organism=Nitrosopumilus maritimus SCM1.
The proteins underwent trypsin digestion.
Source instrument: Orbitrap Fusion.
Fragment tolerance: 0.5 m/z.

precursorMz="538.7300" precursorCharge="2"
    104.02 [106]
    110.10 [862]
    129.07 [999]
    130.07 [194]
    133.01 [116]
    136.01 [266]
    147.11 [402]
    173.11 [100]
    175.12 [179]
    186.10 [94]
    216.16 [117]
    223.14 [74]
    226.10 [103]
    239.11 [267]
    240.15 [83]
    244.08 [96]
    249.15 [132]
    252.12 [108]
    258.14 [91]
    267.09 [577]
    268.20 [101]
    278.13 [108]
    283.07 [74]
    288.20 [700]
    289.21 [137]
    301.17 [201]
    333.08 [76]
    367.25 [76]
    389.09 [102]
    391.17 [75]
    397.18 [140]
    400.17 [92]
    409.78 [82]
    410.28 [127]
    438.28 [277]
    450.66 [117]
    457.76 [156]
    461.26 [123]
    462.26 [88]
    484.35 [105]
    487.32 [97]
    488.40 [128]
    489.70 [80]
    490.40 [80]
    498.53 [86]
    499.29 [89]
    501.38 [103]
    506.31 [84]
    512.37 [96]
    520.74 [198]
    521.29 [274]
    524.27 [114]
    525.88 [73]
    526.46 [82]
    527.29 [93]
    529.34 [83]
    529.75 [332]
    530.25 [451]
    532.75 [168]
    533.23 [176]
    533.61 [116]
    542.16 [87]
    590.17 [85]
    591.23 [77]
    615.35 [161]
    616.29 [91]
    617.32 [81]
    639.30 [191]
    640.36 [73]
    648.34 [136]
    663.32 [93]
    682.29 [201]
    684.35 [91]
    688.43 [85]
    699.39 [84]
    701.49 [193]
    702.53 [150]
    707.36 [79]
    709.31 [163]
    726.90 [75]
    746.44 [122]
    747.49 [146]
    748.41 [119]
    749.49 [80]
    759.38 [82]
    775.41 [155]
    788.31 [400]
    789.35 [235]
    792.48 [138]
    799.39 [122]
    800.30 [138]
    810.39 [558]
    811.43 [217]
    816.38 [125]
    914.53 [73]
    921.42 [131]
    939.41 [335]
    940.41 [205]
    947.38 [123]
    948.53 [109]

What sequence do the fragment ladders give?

The precursor has m/z 538.7300 and charge 2+, which gives a neutral mass of 1075.445 Da.

y series, read from the C-terminus, beginning at water plus a proton (19.018):
y1 147.11: +128.09 = K/Q
y2 278.13: +131.02 = M
y3 438.28: +160.15 = C(+57.02)
y(n) 709.31: +271.03 = a gap that could be D + R
y(n) 810.39: +101.08 = T
y(n) 939.41: +129.02 = E
Delta (MH+ - last y): 137.04 = H

The b-ion series, read from the N-terminus, with a start of 1.007 (one proton):
b2 267.09: +266.08 = a gap that could be E + H
b(n) 524.27: +257.18 = a gap that could be A + W, or C(+57.02) + P, or E + K/Q, or R + T
b(n) 639.30: +115.03 = D
b(n) 799.39: +160.09 = C(+57.02)
Between the last b ion and the whole peptide (MH+ - H2O): 259.05 = a gap that could be C(+57.02) + V, or K/Q + M

From b 524.27, y 709.31 and the neutral mass: 156.12 = a gap that could be R, or G + V

Putting the steps together: HET[gap 156.12]DC[+57.0215]M(K/Q). This is not a full sequence.

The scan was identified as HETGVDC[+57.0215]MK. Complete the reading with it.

The gap of 156.12 is GV, calculated 156.090.
Whole peptide: calculated 1075.443 Da, measured 1075.445.

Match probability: 0.99
Assignments: 104.02: imm(M) | 129.07: y1-H2O | 147.11: y1 | 239.11: a2 | 249.15: b2-H2O | 267.09: b2 | 278.13: y2 | 391.17: b7-H2O++ | 438.28: y3 | 506.31: b5-H2O | 524.27: b5 | 529.75: precursor-H2O++ | 639.30: b6 | 640.36: b6 iso1 | 709.31: y6 | 799.39: b7 | 810.39: y7 | 811.43: y7 iso1 | 921.42: y8-H2O | 939.41: y8 | 940.41: y8 iso1